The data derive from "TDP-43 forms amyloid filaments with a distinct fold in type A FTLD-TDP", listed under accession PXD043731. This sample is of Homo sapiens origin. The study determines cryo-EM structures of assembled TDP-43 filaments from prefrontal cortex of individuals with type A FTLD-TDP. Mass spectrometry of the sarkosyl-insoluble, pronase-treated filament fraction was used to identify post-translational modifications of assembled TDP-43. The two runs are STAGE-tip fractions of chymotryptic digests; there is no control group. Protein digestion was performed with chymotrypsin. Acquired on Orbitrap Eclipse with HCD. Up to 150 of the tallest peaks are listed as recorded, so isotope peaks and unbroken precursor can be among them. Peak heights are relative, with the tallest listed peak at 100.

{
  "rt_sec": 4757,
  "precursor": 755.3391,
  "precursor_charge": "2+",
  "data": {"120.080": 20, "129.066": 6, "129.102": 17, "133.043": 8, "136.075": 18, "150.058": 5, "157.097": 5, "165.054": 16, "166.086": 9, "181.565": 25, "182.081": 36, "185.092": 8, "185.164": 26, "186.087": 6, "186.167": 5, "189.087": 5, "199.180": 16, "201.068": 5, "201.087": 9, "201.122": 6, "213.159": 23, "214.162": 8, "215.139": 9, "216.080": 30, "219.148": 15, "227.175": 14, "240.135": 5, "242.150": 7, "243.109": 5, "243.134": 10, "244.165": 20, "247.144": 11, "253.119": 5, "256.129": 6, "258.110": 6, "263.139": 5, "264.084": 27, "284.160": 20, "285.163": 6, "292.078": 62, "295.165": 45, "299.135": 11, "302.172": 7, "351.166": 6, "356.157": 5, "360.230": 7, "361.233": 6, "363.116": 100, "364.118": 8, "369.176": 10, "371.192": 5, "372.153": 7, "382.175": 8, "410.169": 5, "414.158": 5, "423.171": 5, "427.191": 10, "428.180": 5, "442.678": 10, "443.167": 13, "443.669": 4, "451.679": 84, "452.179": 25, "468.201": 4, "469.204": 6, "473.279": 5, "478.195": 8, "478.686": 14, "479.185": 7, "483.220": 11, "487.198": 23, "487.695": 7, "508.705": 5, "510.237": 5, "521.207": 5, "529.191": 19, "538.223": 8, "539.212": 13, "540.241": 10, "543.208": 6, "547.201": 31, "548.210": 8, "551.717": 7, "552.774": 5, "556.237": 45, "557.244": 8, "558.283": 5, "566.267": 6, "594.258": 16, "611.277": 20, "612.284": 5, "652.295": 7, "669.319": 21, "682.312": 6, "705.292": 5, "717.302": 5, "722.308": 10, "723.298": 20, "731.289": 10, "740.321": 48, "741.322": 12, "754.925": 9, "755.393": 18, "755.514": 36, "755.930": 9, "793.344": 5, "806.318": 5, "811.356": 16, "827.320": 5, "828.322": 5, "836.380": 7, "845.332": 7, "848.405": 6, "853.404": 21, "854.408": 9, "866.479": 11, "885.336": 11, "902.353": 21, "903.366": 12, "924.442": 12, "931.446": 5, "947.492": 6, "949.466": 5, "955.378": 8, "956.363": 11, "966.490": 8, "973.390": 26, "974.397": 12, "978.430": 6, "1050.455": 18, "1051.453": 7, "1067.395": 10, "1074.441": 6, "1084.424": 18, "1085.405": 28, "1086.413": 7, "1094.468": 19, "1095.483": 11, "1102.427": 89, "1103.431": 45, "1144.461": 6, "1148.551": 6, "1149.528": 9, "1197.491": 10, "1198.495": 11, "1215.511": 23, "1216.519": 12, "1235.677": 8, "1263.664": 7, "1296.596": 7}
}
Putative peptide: C(cam)MAPSPSNGAELLY
Probability: 0.99
Calculated monoisotopic mass: 1508.6640 Da | Precursor error: -0.2 ppm | Explained intensity: 42% | Backbone bonds with an ion: 10 of 13 | Protein match: Receptor expression-enhancing protein 5 (REEP5, Q00765) | Position in protein: 124-137 | Observed mass: 1508.664 Da | Residues the ladder does not order: C1-M2, P4-S5, P6-S7
Peak identities: a_1 133.043 | Imm-Y 136.075 | y_1 182.081 | internal-NGA 243.109 | internal-APS 256.129 | internal-GAE 258.110 | a_2 264.084 | b_2 292.078 | y_2 295.165 | internal-PSN 299.135 | internal-PSNG 356.157 | b_3 363.116 | b_3 13C 364.118 | internal-PSPS 369.176 | internal-GAEL 371.192 | internal-NGAE 372.153 | internal-PSNGA 427.191 | internal-PSPSN 483.220 | b_5-H2O 529.191 | internal-PSPSNG 540.241 | b_5 547.201 | internal-PSNGAE 556.237 | internal-PSNGAE 13C 557.244 | b_7 731.289 | b_8-H2O 827.320 | b_8-H2O 13C 828.322 | b_8 845.332 | y_8-H2O 848.405 | b_9 902.353 | b_10-H2O 955.378 | b_10-NH3 956.363 | b_10 973.390 | b_10 13C 974.397 | a_11 1074.441 | b_11-H2O 1084.424 | b_11-NH3 1085.405 | b_11-NH3 13C 1086.413 | b_11 1102.427 | b_11 13C 1103.431 | b_12-H2O 1197.491 | b_12-NH3 1198.495 | b_12 1215.511 | b_12 13C 1216.519